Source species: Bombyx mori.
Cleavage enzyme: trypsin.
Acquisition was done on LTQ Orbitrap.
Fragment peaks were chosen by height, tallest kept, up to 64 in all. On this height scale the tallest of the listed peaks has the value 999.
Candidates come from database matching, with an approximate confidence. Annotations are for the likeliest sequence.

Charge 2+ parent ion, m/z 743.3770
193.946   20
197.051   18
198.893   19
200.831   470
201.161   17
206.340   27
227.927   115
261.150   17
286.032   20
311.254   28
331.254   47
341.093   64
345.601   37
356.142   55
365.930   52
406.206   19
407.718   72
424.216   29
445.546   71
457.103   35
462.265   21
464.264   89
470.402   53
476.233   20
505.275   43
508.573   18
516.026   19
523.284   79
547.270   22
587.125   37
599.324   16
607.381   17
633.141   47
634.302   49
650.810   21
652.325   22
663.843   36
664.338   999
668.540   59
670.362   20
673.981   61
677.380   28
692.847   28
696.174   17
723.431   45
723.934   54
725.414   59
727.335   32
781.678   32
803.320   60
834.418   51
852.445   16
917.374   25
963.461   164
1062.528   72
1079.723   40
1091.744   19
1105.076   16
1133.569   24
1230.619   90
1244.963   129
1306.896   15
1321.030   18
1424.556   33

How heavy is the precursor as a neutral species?
It is 1484.739 Da, since (m/z − 1.00728) × 2 gives that value.

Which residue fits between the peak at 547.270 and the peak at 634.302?
Observed 87.032, residue mass 87.032, matched to serine (S).

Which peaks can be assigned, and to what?
  476.233 y4
  547.270 y5 +A
  634.302 y6 +S
  834.418 y8 +VT
  963.461 y9 +E
  1062.528 y10 +V
  1133.569 y11 +A
  1230.619 y12 +P
  664.338 y13++ +P
  692.847 y14++ +G
  424.216 b5
  523.284 b6 +V
  652.325 b7 +E
  852.445 b9 +VT
  406.206 b5-H2O
  505.275 b6-H2O

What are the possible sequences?
* TGPPAVEVTSAEQ(deam)AK (probable)

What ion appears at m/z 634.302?
m/z 634.302: y6, the last 6 residues (SAEQAK), charge 1+.